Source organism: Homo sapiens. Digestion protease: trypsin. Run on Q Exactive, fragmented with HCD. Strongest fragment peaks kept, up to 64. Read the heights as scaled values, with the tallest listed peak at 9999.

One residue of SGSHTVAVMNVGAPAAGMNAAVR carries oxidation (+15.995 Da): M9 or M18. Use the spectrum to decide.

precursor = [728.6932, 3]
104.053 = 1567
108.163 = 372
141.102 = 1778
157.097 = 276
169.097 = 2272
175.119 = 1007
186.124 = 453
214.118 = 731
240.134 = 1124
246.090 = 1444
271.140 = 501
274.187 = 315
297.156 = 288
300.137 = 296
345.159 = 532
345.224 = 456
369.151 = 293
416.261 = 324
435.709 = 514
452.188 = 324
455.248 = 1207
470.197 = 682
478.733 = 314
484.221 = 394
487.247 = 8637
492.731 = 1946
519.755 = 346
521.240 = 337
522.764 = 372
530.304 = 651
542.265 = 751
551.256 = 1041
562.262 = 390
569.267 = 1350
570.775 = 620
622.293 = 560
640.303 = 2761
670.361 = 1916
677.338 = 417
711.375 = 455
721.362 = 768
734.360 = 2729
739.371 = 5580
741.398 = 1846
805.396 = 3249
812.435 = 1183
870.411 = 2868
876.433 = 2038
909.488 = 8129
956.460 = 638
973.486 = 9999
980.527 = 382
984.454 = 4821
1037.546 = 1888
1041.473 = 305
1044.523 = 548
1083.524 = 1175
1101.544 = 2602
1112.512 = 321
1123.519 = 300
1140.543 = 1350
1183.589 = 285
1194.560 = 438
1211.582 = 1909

y10++ at 487.247, y10 at 973.486 and b10 at 984.454 can be explained by M18 but not by M9. Site = M18; peptide = SGSHTVAVMNVGAPAAGM[+15.9949]NAAVR.

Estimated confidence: almost certain
Ion assignments: y10 = 973.486; y10++ = 487.247; y10-CH4SO = 909.488; b8 = 739.371; b10 = 984.454; y8 = 805.396; b9 = 870.411; b7 = 640.303; y7 = 734.360; y12 = 1101.544; internal-AP = 169.097; y9 = 876.433; b10++ = 492.731; y7-CH4SO = 670.361; b13 = 1211.582; y12-CH4SO = 1037.546; y8-CH4SO = 741.398; internal-AP-CO = 141.102; immonium M = 104.053; internal-MN = 246.090; b6 = 569.267; b12 = 1140.543; y10-CH4SO++ = 455.248; y9-CH4SO = 812.435; b11 = 1083.524; internal-APA = 240.134; b6-H2O = 551.256; y1 = 175.119; b8-H2O = 721.362; b11++ = 542.265; internal-NV = 214.118; b5 = 470.197; y5 = 530.304; y10-NH3 = 956.460; b12++ = 570.775; b7-H2O = 622.293; y11 = 1044.523; internal-VMN = 345.159; b9++ = 435.709; internal-NVG = 271.140; y3 = 345.224; a8 = 711.375; internal-NV-CO = 186.124; b13-NH3 = 1194.560; y6 = 677.338; b10-NH3++ = 484.221; b12-NH3++ = 562.262; y11-CH4SO = 980.527; y11++ = 522.764; y4 = 416.261; b5-H2O = 452.188; y2 = 274.187; y10-NH3++ = 478.733; b12-NH3 = 1123.519; b4 = 369.151; internal-GAPA = 297.156; y13-NH3 = 1183.589; internal-VG = 157.097